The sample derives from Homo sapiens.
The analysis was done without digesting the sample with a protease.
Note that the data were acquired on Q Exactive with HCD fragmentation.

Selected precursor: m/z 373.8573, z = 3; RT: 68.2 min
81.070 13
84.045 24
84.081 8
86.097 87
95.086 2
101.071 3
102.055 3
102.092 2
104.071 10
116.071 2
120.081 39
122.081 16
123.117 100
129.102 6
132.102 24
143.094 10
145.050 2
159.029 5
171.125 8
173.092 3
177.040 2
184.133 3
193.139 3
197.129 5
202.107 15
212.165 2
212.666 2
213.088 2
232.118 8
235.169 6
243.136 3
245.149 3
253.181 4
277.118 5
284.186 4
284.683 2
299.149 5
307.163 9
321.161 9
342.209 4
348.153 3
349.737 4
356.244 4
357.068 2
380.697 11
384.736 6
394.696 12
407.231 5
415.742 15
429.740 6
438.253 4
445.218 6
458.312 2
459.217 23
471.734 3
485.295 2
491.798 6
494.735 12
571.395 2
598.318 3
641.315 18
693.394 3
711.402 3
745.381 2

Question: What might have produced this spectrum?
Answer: AERFHFEAL, probability 98%

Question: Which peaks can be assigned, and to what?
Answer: y(1) = 132.102 | y(7)(3+) = 307.163 | b(5) = 641.315 | b(5)(2+) = 321.161 | b(6)(2+) = 394.696 | b(7)(2+) = 459.217 | b(8)(2+) = 494.735 | a(2) = 173.092 | int(FEA) = 348.153 | immonium E-H2O = 84.045 | immonium L/I = 86.097 | immonium E = 102.055 | immonium F = 120.081